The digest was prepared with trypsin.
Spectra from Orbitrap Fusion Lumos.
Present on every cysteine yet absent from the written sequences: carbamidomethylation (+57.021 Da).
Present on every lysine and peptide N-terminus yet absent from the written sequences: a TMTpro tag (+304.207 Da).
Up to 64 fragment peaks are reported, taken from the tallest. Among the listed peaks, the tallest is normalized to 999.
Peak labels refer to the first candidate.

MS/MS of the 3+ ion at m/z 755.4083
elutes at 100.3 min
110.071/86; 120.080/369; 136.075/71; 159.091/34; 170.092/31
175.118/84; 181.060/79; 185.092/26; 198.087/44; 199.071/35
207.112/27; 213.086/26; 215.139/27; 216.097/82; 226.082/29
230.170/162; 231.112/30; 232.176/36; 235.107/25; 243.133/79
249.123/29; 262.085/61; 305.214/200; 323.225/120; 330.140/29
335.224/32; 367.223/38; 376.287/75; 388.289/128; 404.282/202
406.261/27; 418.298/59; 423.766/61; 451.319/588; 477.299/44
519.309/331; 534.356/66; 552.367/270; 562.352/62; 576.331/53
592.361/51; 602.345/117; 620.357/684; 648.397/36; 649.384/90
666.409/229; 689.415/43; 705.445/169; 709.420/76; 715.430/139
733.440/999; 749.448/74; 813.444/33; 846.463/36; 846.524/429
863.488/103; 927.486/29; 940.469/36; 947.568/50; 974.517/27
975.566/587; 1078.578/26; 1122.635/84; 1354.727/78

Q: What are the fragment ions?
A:
- b_4, 733.440
- b_3, 620.357
- y_1, 451.319
- b_6, 975.566
- b_5, 846.524
- imm(F), 120.080
- b_2, 519.309
- y_2, 552.367
- y_3, 666.409
- b_1, 404.282
- whole tag, 305.214
- a_4, 705.445
- b_4-18, 715.430
- b_3-18, 602.345
- y_5-64, 863.488
- y_3-17, 649.384
- b_7, 1122.635
- internal-SQ, 216.097
- internal-LE, 243.133
- a_1, 376.287
- y_4-64, 749.448
- y_2-18, 534.356
- internal-NM[+15.9949], 262.085
- a_3, 592.361
- a_6, 947.568
- internal-SQ-18, 198.087
- y_3-18, 648.397
- y_4, 813.444
- y_5, 927.486
- internal-SQN, 330.140
- internal-FS-28, 207.112
- internal-TI, 215.139
- y_7-64, 1078.578
- internal-FS, 235.107

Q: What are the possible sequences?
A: VDTILEFSQNM[+15.9949]NTK - secure, 99%